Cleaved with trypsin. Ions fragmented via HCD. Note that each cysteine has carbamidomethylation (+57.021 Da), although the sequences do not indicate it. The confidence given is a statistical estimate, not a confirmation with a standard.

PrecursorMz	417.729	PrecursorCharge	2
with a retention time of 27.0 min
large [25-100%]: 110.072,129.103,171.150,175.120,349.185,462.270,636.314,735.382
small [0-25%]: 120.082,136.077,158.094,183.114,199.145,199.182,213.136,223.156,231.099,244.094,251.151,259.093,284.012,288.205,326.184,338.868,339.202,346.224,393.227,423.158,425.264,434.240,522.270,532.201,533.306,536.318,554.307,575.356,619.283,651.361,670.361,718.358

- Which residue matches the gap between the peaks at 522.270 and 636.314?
  gap=114.044; residue=asparagine (N); residue mass=114.043

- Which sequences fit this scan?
  VVNQ(+0.98)FAR
Reliability: very high, 98%

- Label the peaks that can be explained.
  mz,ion
636.314,y5
171.150,a2
175.120,y1
735.382,y6
393.227,y3
522.270,y4
619.283,y5-NH3
199.145,b2
120.082,Imm-F
158.094,y1-NH3
718.358,y6-NH3
244.094,int. NQ(+0.98)